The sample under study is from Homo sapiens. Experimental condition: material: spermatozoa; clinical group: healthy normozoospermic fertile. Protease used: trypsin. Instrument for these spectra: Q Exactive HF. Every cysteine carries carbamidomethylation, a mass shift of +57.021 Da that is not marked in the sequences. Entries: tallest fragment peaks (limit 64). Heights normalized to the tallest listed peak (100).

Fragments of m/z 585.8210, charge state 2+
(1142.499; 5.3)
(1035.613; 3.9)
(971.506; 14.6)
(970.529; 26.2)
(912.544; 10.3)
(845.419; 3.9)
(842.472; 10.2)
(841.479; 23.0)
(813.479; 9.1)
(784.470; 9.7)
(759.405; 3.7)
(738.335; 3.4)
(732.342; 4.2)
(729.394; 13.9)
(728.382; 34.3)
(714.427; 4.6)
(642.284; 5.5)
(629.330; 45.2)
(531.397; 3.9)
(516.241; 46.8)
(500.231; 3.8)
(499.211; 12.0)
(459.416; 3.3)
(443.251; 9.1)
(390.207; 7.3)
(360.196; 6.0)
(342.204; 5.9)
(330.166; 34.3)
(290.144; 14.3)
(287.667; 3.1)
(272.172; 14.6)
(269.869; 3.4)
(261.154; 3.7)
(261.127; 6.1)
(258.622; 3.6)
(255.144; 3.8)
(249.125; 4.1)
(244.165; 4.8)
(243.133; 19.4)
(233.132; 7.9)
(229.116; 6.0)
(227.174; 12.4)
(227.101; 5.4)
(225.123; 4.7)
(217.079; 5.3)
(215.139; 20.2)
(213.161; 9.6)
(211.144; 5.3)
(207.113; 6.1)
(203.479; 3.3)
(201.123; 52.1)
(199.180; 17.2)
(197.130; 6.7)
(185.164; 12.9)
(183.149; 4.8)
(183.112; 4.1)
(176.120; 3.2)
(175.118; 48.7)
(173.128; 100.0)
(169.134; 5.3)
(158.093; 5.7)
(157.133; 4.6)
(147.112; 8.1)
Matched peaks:
mz,ion
175.118,y1
290.144,y2
516.241,y4
629.330,y5
728.382,y6
841.479,y7
970.529,y8
201.123,b2
330.166,b3
443.251,b4
158.093,y1-NH3
499.211,y4-NH3
183.112,b2-H2O
173.128,a2
183.149,internal LP-CO
185.164,internal LV-CO
211.144,internal LP
213.161,internal LV
215.139,internal IE-CO
225.123,internal IE-H2O
227.101,internal PE
243.133,internal IE
342.204,internal ELV
176.120,y1 iso1
Candidate sequences: {"SIELVLPEDR": "99%"}
Mods: none
Elemental formula: C51H87N13O18
Theoretical neutral mass: 1169.6292 Da
Precursor error: -1.5 ppm
Matched intensity: 68%
Cleavages seen: 7 of 9
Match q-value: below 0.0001
Protein's organism: Homo sapiens